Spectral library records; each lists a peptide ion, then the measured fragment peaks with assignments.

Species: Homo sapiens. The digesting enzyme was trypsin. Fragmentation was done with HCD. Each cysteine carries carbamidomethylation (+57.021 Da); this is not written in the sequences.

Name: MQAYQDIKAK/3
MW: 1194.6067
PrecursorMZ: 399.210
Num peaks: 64
101.07 19 immonium Q
104.05 100 immonium M
110.07 11
120.08 21
129.10 71 y1-H2O
130.09 18 y1-NH3
136.08 89 immonium Y
147.11 26 y1
149.07 36
155.08 9
157.10 6
172.11 6 internal QA-CO
181.10 8
182.09 5
185.09 4
197.13 7
200.10 7 internal QA
200.14 6 y2-H2O
207.11 49 internal AY-CO
218.15 27 y2
226.16 6
230.17 15 y4(2+)
235.11 10 internal AY
242.19 5 internal IK
243.08 11 b2-NH3
244.09 10 internal QD
249.12 7
260.11 23 b2
292.13 8 internal YQ
328.23 5 y3-H2O
331.14 11 b3
339.20 4
342.71 9 y6-H2O(2+)
343.20 12 y6-NH3(2+)
346.14 4
346.24 28 y3
351.71 5 y6(2+)
355.73 6
363.17 7 internal QAY
390.13 4
393.21 5
407.16 8 internal YQD
415.72 14
416.22 4
428.25 5 internal DIKA
433.24 17 y7(2+)
459.33 23 y4
468.76 11 y8(2+)
478.19 5 internal AYQD
485.31 13
522.26 6
523.78 17 y9-H2O(2+)
524.28 19 y9-NH3(2+)
539.28 4
556.34 4
574.36 35 y5
588.24 8
589.23 6
613.40 5
684.41 6 y6-H2O
685.39 23 y6-NH3
702.42 30 y6
703.41 5
865.48 10 y7
Conf.: 99%

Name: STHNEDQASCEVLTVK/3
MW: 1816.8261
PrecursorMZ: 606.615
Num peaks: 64
101.07 10 immonium Q
102.06 10 immonium E
110.07 20 immonium H
129.10 59 y1-H2O
130.09 21 y1-NH3
131.08 43
133.04 12 immonium C(cam)
143.12 9
147.08 8
147.11 38 y1
159.08 46
169.10 15
173.13 8
201.12 14
209.10 7
210.03 23
213.12 13
229.12 11
240.13 18
258.15 19
285.04 9
333.18 7
342.63 7 b6(2+)
347.23 19 y3
351.14 8
406.66 9 b7(2+)
412.10 10
424.73 8 y7(2+)
445.25 7
460.31 12 y4
514.94 9
520.94 7
548.99 7
553.96 48
559.38 16 y5
569.23 11 b5
577.64 8
583.23 9
586.33 14
594.35 29
603.31 12
643.34 10
649.87 9
658.87 41
684.25 19 b6
688.42 23 y6
701.29 10
702.38 14
703.41 12
707.86 19
716.39 63
757.38 9
757.89 9
771.91 28
780.91 100
801.44 15
812.31 17 b7
830.44 64 y7-H2O
836.42 13
848.46 28 y7
883.34 8 b8
935.49 30 y8
1003.52 7
1006.51 8 y9
Conf.: 99%

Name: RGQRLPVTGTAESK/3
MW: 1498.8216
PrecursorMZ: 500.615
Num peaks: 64
101.07 4 immonium Q
102.06 7 immonium E
110.07 5
112.05 2
129.10 37 y1-H2O
130.09 21 y1-NH3
133.04 3
136.06 5
136.08 3
147.11 26 y1
152.06 4
155.08 3
157.11 2
171.15 2
173.09 2 y3-H2O(2+)
183.08 3
216.13 10 y2-H2O
217.12 3 y2-NH3
234.14 42 y2
249.65 6 b4(2+)
297.68 2 b5-NH3(2+)
345.18 3 y3-H2O
346.21 2
392.21 2
398.22 3
454.77 2 b8(2+)
481.26 4 b4-NH3
483.28 2 b9(2+)
484.25 4
485.94 3
488.94 3
494.61 11 p-H2O(3+)
494.89 8
495.29 6
511.80 3
519.81 3
524.80 3 b10-H2O(2+)
527.76 10
533.81 11 b10(2+)
547.32 2
555.33 13
569.33 20 b11(2+)
577.84 3
594.35 6 b5-NH3
607.78 3
611.34 4
612.24 2
619.85 38
625.34 4 b12-NH3(2+)
633.85 100 b12(2+)
650.81 2
651.30 6
654.36 3
655.36 4
663.37 14 y13-H2O(2+)
666.39 2
668.36 7 b13-H2O(2+)
673.33 2
677.36 19 b13(2+)
685.87 3
686.37 12
693.34 4 y7
889.46 3 y9
967.48 2
Conf.: 99%

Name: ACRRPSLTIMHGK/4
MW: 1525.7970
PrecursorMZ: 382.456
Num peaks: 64
102.06 10
104.05 15 immonium M
110.07 47 immonium H
120.08 41
129.10 100 y1-H2O
130.09 39 y1-NH3
136.08 8
147.11 55 y1
155.08 7
157.10 6
159.11 16
166.09 19
171.10 8 y3(2+)
173.09 14
173.13 8
174.10 7
195.09 15
199.07 6
201.09 9
204.13 16 y2
230.15 14
240.13 9
251.15 9
253.12 16
258.14 26
269.11 14
276.16 15
304.13 11
316.69 10
341.19 26 y3
346.14 10
347.19 68
350.21 7
359.19 6
361.21 8
364.68 12 b6(2+)
373.19 6
373.23 10
392.72 11
401.18 10
404.72 24
407.23 20
421.23 15 b7(2+)
440.26 19
446.26 18
448.23 6
449.74 16
454.25 17
457.75 21
462.74 15 b8-H2O(2+)
466.26 11
471.75 51 b8(2+)
472.25 21
480.27 32
489.77 20
514.29 26
528.29 21 b9(2+)
529.81 11
531.29 14
579.82 6
593.81 12 b10(2+)
678.36 10
749.39 9
832.43 7
Conf.: 99%

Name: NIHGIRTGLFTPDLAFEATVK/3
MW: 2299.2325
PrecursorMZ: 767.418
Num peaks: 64
110.07 57 immonium H
120.08 37 immonium F
129.10 24 y1-H2O
130.09 15 y1-NH3
136.08 100
143.08 10
147.11 27 y1
185.09 10 internal PD-CO
191.08 11
199.18 23
200.14 57 a2
213.09 43 internal PD
228.13 19 b2
233.09 20
251.10 40
279.10 81
301.13 10
310.18 13
312.16 9
326.17 9 internal PDL
347.18 18 b3-H2O
364.23 10
365.19 16 b3
418.27 13 y4
427.18 11
441.75 11
447.23 21
467.27 9
467.78 9
481.78 16 b9(2+)
492.27 19
545.79 30 y10(2+)
547.31 10 y5
555.32 20 b10(2+)
576.28 17
598.31 9
605.84 23 b11(2+)
653.81 38
675.35 17
691.70 19 y19(3+)
694.38 21 y6
711.88 13 b13(2+)
765.41 19 y7
788.43 15
803.94 15 b15(2+)
878.50 18 y8
903.46 17
905.45 12
933.45 16
953.45 11
961.96 84
968.53 33 y18(2+)
993.52 16 y9
995.46 14
1004.50 19
1011.50 46
1037.06 39 y19(2+)
1069.01 23
1090.58 52 y10
1094.53 12
1109.62 10 b10
1192.65 10 b11-H2O
1210.67 13 b11
1306.61 14
Conf.: 99%

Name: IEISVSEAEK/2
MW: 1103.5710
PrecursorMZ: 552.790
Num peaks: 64
101.07 8
102.06 17 immonium E
105.07 4
110.07 7
115.09 3
120.08 13
129.10 27 y1-H2O
130.09 12 y1-NH3
136.08 9
147.11 16 y1
169.13 4
173.13 4 internal IS-CO
185.16 6
187.11 61 internal SV
187.14 4
197.13 7
201.09 4 internal EA
201.12 11 internal IS
209.09 5
215.14 94 a2
217.08 4 internal SE
226.12 4
229.15 6
243.13 100 b2
244.16 4
258.14 8 y2-H2O
276.15 6 y2
288.12 5 internal SEA
312.15 5
347.19 14 y3
356.22 4 b3
417.16 4 internal SEAE
456.21 5
476.23 5 y4
542.30 5
556.30 3
563.27 26 y5
563.78 8
564.28 22
585.25 3
599.82 5
613.32 6
613.82 11
656.36 13
662.33 19 y6
663.36 6
670.36 18
677.36 6
698.87 4
720.38 4
720.88 34
723.38 4
731.35 4 y7-H2O
734.38 7
734.88 41
749.24 4
749.37 70 y7
763.40 4
829.41 4
844.42 4
862.45 88 y8
973.48 7 y9-H2O
990.50 5
991.49 25 y9
Conf.: 99%